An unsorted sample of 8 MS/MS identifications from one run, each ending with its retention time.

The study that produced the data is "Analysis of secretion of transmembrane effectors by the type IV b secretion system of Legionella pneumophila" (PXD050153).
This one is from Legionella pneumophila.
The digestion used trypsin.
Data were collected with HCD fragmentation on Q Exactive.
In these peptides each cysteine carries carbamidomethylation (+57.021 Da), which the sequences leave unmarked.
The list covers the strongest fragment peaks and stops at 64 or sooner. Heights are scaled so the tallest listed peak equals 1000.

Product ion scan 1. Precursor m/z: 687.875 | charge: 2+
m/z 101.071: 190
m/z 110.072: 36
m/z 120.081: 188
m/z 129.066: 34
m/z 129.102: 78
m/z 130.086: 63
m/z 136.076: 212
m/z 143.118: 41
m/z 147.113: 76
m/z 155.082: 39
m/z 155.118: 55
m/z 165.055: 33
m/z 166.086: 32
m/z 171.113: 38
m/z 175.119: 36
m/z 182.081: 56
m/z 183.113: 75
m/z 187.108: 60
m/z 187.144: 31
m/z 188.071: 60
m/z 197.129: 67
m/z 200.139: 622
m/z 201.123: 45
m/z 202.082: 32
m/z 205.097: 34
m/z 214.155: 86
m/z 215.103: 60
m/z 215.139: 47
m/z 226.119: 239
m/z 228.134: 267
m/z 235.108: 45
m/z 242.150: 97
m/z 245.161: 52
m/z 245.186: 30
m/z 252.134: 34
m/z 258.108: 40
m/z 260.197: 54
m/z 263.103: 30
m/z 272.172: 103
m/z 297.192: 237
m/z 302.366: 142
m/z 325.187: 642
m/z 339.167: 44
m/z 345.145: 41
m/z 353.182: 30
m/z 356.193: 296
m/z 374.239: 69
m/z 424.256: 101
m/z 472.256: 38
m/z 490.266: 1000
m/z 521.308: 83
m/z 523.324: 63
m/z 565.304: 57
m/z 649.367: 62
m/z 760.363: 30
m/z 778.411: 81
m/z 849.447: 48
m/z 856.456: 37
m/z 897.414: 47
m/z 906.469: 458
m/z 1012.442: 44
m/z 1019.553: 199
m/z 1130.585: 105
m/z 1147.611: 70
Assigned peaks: y1 +K 147.113; y2 +L 260.197; y3 +N 374.239; y4 +F 521.308; y5 +Q 649.367; y6 +E 778.411; y7 +A 849.447; y8 +G 906.469; y9 +I 1019.553; y10 +Q 1147.611; b2 +NI 228.134; b3 +Q 356.193; y1-H2O 129.102; y1-NH3 130.086; y10-NH3 1130.585; y10-H2O(2+) 565.304; b3-NH3 339.167; a2 200.139; IGA internal 242.150; GAE internal 258.108; immonium Q 101.071; immonium F 120.081
Possible peptides: {"NIQIGAEQFNLK": "confident, 99%"}
Eluted at 34.2 min

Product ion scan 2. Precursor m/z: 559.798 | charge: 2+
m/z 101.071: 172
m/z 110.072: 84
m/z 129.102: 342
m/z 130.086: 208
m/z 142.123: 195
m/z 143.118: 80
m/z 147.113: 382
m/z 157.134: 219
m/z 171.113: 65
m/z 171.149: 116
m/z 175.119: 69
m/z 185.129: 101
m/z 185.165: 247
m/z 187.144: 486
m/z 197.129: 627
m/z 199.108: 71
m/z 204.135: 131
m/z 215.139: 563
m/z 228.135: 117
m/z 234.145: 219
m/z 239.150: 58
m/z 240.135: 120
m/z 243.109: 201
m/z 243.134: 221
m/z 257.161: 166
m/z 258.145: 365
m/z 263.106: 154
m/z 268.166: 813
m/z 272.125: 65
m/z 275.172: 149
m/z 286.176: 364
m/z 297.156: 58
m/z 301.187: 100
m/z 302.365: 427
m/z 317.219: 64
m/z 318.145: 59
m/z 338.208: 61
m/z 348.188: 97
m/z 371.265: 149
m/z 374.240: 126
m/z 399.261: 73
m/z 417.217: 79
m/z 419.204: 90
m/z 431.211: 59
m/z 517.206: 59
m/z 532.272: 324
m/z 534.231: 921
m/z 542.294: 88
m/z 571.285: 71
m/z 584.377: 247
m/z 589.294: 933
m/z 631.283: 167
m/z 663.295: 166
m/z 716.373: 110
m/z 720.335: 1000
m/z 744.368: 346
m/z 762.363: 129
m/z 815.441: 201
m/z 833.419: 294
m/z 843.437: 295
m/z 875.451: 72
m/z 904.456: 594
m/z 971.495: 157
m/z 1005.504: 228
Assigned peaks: y1 +K 147.113; y2 +G 204.135; y4 +GS 348.188; y6 +PS 532.272; y7 +G 589.294; y8 +M 720.335; y9 +I 833.419; y9(2+) 417.217; y10 +A 904.456; y11 +T 1005.504; b2 +IT 215.139; b3 +A 286.176; b4 +I 399.261; y1-H2O 129.102; y1-NH3 130.086; y7-H2O 571.285; b2-H2O 197.129; b3-H2O 268.166; a2 187.144; a4 371.265; AI-CO internal 157.134; AI internal 185.129
Possible peptides: {"ITAIMGPSGSGK": "confident, 99%"}
Probably co-isolated: RFDDPIVQK (2+, m/z 559.30): y2 275.172; y3 374.240; b3 419.204; b4 534.231; y5 584.377; b5 631.283; b6 744.368; b7 843.437; b8 971.495
Eluted at 19.1 min

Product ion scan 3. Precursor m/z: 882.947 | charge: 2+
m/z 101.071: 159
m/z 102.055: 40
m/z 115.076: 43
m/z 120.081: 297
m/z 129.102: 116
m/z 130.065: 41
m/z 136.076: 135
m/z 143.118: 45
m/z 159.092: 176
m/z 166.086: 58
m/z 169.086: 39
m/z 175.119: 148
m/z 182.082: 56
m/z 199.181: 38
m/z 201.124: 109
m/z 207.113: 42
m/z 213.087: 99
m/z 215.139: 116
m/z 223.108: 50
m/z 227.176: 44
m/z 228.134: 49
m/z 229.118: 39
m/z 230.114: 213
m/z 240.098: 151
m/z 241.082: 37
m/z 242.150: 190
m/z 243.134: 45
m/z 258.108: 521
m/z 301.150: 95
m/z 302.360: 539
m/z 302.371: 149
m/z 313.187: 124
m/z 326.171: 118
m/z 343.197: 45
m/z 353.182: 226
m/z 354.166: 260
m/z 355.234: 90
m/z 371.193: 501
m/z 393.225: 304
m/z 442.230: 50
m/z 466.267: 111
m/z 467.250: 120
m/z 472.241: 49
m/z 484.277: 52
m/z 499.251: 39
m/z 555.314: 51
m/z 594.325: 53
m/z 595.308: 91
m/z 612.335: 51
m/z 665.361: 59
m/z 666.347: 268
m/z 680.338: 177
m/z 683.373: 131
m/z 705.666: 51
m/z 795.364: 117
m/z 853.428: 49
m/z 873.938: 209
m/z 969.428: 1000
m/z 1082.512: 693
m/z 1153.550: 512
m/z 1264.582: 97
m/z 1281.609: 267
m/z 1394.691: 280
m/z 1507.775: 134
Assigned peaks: y1 +R 175.119; y3 +AF 393.225; y6 +TAD 680.338; y7 +D 795.364; y9 +SS 969.428; y10 +I 1082.512; y11 +A 1153.550; y12 +Q 1281.609; y13 +L 1394.691; y14 +I 1507.775; b2 +QE 258.108; b3 +I 371.193; b4 +L 484.277; b5 +Q 612.335; b6 +A 683.373; y12-NH3 1264.582; b2-H2O 240.098; b2-NH3 241.082; b3-H2O 353.182; b3-NH3 354.166; b4-H2O 466.267; b4-NH3 467.250; b5-H2O 594.325; b5-NH3 595.308; b6-H2O 665.361; b6-NH3 666.347; a1 101.071; a2 230.114; a3 343.197; precursor-H2O(2+) 873.938; IL-CO internal 199.181; IS internal 201.124; EI-CO internal 215.139; IL internal 227.176; LQ internal 242.150; EI internal 243.134; LQA internal 313.187; ILQ internal 355.234; immonium E 102.055; immonium F 120.081
Possible peptides: {"QEILQAISSDTADAFR": "confident, 99%"}
Eluted at 43.3 min

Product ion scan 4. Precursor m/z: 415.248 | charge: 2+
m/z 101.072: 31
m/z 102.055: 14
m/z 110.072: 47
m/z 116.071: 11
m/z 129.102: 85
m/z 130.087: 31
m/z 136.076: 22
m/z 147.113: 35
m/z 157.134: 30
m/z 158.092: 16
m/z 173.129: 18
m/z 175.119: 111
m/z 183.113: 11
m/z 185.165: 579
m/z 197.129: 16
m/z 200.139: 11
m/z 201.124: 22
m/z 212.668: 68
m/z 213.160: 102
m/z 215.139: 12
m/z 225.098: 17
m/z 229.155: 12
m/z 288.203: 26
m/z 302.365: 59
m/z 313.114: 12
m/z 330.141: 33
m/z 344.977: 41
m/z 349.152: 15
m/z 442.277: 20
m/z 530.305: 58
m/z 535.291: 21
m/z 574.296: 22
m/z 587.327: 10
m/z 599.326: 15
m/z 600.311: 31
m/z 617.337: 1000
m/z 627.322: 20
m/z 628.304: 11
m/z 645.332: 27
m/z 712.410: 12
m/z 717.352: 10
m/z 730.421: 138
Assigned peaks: y1 +R 175.119; y2 +I 288.203; y4 +NQ 530.305; y5 +S 617.337; y6 +I 730.421; b2 +VI 213.160; y1-NH3 158.092; y5-H2O 599.326; y5-NH3 600.311; y6-H2O 712.410; a2 185.165; IS-CO internal 173.129; IS-H2O internal 183.113; IS internal 201.124; SNQ internal 330.141; immonium Q 101.072
Possible peptides: {"VISNQIR": "confident, 99%"}
Eluted at 12.1 min

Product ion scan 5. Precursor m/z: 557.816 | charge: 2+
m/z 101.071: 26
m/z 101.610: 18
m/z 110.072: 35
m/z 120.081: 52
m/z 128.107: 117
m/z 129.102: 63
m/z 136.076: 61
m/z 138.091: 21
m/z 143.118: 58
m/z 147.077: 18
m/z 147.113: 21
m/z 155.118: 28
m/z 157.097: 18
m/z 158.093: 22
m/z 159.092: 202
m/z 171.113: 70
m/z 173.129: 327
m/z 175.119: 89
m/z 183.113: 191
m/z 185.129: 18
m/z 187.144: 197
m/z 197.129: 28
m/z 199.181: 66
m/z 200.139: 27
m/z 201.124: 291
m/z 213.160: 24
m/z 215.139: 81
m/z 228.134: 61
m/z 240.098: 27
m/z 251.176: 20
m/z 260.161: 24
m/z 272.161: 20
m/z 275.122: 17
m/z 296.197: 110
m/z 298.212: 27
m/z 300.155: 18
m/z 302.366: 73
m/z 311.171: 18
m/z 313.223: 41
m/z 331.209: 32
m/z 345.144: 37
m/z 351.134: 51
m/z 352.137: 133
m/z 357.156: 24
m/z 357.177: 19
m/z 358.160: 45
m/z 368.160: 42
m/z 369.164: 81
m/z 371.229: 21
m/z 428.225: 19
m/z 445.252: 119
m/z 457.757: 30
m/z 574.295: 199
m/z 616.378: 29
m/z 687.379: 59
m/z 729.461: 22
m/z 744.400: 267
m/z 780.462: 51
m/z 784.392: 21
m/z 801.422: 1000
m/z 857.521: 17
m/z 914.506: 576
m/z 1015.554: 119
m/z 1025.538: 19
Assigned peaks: y1 +R 175.119; y3 +GV 331.209; y4 +N 445.252; y5 +E 574.295; y6 +L 687.379; y7 +G 744.400; y8 +G 801.422; y9 +L 914.506; y9(2+) 457.757; y10 +T 1015.554; b2 +VT 201.124; b4 +LG 371.229; y1-NH3 158.093; y4-NH3 428.225; y8-NH3 784.392; b2-H2O 183.113; b3-H2O 296.197; a2 173.129; GV-CO internal 129.102; LG-CO internal 143.118; GV internal 157.097; LG internal 171.113; TL-CO internal 187.144; TL-H2O internal 197.129; TL internal 215.139; LGG internal 228.134; TLG internal 272.161; GLE internal 300.155; LEN internal 357.177
Possible peptides: {"VTLGGLENGVR": "confident, 99%"}
Eluted at 27.0 min

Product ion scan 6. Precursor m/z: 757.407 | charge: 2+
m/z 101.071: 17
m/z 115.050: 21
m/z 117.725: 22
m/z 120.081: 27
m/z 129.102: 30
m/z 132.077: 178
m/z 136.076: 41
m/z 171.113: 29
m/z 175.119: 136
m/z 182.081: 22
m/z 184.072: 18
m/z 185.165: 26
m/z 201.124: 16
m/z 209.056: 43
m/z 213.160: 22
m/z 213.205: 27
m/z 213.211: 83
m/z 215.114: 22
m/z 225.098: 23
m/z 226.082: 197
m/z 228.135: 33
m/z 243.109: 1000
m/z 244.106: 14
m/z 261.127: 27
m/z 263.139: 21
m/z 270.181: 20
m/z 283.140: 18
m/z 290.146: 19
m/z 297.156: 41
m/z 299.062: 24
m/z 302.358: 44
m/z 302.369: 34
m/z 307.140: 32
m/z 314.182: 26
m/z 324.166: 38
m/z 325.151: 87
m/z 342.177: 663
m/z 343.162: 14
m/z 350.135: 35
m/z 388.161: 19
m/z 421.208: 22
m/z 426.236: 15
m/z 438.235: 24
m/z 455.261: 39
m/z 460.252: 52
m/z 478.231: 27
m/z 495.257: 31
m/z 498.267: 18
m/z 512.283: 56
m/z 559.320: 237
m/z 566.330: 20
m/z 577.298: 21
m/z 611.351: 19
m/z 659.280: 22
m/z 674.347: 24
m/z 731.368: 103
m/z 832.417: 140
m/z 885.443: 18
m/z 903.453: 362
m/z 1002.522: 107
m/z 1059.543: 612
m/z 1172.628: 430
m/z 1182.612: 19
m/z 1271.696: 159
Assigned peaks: y1 +R 175.119; y2 +D 290.146; y4 +GI 460.252; y5 +V 559.320; y6 +D 674.347; y7 +G 731.368; y8 +T 832.417; y9 +A 903.453; y10 +V 1002.522; y11 +G 1059.543; y12 +I 1172.628; y13 +V 1271.696; b2 +NQ 243.109; b3 +V 342.177; b4 +I 455.261; b5 +G 512.283; b6 +V 611.351; y9-H2O 885.443; b2-H2O 225.098; b2-NH3 226.082; b3-H2O 324.166; b3-NH3 325.151; b4-NH3 438.235; b5-NH3 495.257; a2 215.114; a3 314.182; IG internal 171.113; VI-CO internal 185.165; VI internal 213.160; QV internal 228.135; VIG internal 270.181; immonium Q 101.071
Possible peptides: {"NQVIGVATGDVGIDR": "confident, 99%"}
Eluted at 28.4 min

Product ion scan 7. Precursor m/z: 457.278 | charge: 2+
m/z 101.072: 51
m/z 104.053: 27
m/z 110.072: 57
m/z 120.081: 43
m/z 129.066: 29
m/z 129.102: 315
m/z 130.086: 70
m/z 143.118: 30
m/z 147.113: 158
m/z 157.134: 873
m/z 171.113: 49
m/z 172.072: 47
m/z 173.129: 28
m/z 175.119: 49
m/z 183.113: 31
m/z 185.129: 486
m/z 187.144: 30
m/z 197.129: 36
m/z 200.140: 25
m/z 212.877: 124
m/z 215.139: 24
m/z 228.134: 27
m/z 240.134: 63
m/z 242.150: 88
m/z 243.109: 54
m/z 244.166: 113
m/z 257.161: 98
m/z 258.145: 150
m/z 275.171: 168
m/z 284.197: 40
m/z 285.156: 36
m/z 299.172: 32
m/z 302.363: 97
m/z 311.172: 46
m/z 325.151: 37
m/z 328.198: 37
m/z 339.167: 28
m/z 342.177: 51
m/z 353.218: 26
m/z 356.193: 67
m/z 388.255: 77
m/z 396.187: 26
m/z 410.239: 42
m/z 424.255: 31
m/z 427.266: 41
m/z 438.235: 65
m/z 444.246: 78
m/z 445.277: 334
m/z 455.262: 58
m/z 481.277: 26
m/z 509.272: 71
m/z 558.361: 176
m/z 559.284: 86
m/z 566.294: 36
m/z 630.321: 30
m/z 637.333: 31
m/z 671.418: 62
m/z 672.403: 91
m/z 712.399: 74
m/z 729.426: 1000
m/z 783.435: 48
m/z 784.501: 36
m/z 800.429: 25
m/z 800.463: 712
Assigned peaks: y1 +K 147.113; y2 +Q 275.171; y3 +L 388.255; y4 +G 445.277; y5 +I 558.361; y6 +N 672.403; y7 +G 729.426; y8 +A 800.463; b2 +LA 185.129; b3 +G 242.150; b4 +N 356.193; y1-H2O 129.102; y1-NH3 130.086; y2-H2O 257.161; y2-NH3 258.145; y4-H2O 427.266; y7-NH3 712.399; y8-NH3 783.435; b4-NH3 339.167; b6-NH3 509.272; a2 157.134; a4 328.198; AG internal 129.066; GN internal 172.072; NI-CO internal 200.140; NI internal 228.134; AGN internal 243.109; GNI internal 285.156; GLQ internal 299.172; GNIG internal 342.177; immonium Q 101.072
Possible peptides: {"LAGNIGLQK": "confident, 99%"}
Probably co-isolated: LGLAPEGTR (2+, m/z 457.26): b2 171.113; y1 175.119; b3 284.197; y5 559.284; y6 630.321; y8 800.429
Eluted at 18.3 min

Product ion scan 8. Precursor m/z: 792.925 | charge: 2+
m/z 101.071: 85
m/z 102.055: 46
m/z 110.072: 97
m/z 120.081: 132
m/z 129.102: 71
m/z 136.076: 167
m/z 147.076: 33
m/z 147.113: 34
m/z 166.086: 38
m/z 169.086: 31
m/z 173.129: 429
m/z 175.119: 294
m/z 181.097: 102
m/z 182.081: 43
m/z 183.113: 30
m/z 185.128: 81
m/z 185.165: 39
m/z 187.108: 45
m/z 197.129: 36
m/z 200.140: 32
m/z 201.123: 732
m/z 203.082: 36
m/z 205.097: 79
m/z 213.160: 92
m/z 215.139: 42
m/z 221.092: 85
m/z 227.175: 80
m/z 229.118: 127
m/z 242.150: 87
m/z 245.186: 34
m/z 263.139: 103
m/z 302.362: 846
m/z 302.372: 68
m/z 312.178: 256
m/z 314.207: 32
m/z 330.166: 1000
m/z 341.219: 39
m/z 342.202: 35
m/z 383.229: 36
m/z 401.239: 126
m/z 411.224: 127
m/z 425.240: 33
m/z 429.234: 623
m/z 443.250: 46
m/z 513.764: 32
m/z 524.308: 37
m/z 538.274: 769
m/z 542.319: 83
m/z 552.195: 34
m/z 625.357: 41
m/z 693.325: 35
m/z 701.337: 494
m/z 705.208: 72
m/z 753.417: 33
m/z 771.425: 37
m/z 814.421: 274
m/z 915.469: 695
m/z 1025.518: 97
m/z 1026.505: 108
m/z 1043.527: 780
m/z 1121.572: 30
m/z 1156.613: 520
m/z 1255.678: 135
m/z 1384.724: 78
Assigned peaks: y1 +R 175.119; y2 +H 312.178; y4 +PE 538.274; y5 +Y 701.337; y6 +L 814.421; y7 +T 915.469; y8 +Q 1043.527; y9 +I 1156.613; y10 +V 1255.678; y11 +E 1384.724; b2 +SL 201.123; b3 +E 330.166; b4 +V 429.234; b5 +I 542.319; b7 +QT 771.425; y8-H2O 1025.518; y8-NH3 1026.505; b2-H2O 183.113; b4-H2O 411.224; b5-H2O 524.308; b7-H2O 753.417; a2 173.129; a4 401.239; VI-CO internal 185.165; TL-H2O internal 197.129; VI internal 213.160; TL internal 215.139; EV internal 229.118; IQ internal 242.150; VIQ internal 341.219; LEV internal 342.202; immonium Q 101.071; immonium E 102.055; immonium H 110.072; immonium Y 136.076
Possible peptides: {"SLEVIQTLYPEHR": "confident, 99%"}
Eluted at 34.1 min